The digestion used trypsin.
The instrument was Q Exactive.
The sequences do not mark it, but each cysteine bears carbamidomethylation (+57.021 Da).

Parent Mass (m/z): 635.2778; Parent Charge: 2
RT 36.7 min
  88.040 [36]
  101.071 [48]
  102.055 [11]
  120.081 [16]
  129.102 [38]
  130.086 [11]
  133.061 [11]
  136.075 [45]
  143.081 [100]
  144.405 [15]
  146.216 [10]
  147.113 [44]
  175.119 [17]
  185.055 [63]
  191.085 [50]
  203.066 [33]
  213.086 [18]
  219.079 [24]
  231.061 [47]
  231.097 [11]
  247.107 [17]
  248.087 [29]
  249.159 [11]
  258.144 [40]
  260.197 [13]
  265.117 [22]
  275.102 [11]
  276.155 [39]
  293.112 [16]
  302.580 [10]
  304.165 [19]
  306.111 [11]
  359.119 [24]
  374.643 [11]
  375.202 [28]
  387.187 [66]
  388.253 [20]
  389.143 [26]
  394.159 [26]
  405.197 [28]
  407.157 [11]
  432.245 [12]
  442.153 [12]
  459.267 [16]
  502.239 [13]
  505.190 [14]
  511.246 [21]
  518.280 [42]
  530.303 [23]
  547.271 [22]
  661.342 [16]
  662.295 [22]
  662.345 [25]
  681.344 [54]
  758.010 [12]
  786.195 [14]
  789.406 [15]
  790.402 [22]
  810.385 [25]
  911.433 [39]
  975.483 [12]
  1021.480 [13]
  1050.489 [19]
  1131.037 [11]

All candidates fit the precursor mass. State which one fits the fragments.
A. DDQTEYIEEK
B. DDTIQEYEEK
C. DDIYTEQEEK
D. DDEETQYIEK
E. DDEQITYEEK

A, DDQTEYIEEK. Matched b and y ions stand at 9 for A, 4 for B, 5 for C, 3 for D and 4 for E.

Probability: 99%
Assignments:
387.187 → y3-H2O
681.344 → y5
101.071 → immonium Q
231.061 → b2
136.075 → immonium Y
147.113 → y1
518.280 → y4
258.144 → y2-H2O
911.433 → y7
276.155 → y2
129.102 → y1-H2O
88.040 → a1
203.066 → a2
405.197 → y3
394.159 → internal TEY
810.385 → y6
359.119 → b3
511.246 → y8-H2O++
1021.480 → y8-H2O
442.153 → b4-H2O
130.086 → y1-NH3
102.055 → immonium E